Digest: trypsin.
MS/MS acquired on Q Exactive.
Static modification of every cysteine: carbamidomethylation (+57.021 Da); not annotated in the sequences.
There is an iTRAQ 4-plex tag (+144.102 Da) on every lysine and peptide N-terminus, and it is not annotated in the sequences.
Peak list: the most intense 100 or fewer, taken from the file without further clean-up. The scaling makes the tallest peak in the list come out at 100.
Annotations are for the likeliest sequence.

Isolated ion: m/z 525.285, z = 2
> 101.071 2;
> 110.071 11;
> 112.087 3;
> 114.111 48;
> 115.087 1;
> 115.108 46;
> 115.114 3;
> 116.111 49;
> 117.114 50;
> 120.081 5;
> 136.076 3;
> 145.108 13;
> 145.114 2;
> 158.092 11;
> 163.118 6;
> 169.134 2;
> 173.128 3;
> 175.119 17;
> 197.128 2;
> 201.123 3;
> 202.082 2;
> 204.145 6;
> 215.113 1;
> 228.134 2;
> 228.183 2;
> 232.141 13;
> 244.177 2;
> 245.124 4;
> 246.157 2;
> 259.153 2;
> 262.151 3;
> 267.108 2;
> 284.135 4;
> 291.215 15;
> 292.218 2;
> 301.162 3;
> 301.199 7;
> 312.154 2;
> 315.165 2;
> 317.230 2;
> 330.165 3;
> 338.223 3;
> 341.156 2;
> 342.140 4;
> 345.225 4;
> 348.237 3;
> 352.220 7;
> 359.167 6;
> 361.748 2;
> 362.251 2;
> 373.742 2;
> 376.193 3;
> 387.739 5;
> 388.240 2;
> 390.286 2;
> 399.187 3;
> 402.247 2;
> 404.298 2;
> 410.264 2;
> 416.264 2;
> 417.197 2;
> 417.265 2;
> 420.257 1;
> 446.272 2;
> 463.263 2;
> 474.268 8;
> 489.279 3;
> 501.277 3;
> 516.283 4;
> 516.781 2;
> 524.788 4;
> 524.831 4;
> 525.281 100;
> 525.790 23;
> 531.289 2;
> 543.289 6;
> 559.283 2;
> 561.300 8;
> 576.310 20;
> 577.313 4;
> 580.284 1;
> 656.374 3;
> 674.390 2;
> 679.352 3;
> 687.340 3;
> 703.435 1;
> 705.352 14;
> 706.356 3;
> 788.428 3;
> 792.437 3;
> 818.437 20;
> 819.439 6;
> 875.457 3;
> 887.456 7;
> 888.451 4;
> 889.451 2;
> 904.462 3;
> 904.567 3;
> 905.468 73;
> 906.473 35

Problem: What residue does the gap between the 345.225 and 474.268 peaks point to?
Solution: Gap 129.043: glutamate (E), residue mass 129.043.

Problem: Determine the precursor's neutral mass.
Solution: The calculation (m/z − 1.00728) × 2 returns 1048.555 Da.

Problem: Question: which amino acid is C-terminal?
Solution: That is arginine (R).

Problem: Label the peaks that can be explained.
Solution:
m/z 175.119: y1 +R
m/z 262.151: y2 +S
m/z 376.193: y3 +N
m/z 489.279: y4 +I
m/z 576.310: y5 +S
m/z 705.352: y6 +E
m/z 818.437: y7 +L
m/z 232.141: b1 +S
m/z 345.225: b2 +L
m/z 474.268: b3 +E
m/z 561.300: b4 +S
m/z 674.390: b5 +I
m/z 788.428: b6 +N
m/z 875.457: b7 +S
m/z 158.092: y1-17
m/z 245.124: y2-17
m/z 359.167: y3-17
m/z 559.283: y5-17
m/z 687.340: y6-18
m/z 543.289: b4-18
m/z 656.374: b5-18
m/z 204.145: a1
m/z 317.230: a2
m/z 446.272: a3
m/z 516.283: precursor-18^2+
m/z 312.154: internal LES-18
m/z 315.165: internal SIN
m/z 330.165: internal LES
m/z 112.087: immonium R-17
m/z 145.108: whole tag
m/z 114.111: reporter
m/z 115.108: reporter
m/z 115.114: reporter
m/z 116.111: reporter
m/z 117.114: reporter
m/z 516.781: precursor-18^2+ 13C
m/z 577.313: y5 13C
m/z 706.356: y6 13C
m/z 819.439: y7 13C

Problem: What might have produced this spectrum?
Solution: SLESINSR (prob. 0.90)

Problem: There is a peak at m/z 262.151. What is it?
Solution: The peak at m/z 262.151 comes from y2, that is, the last 2 residues (SR), charge 1+.

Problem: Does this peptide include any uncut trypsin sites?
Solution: No missed sites.

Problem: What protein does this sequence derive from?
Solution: Large ribosomal subunit protein eL30 (Rpl30, P62889), residues 10 to 17.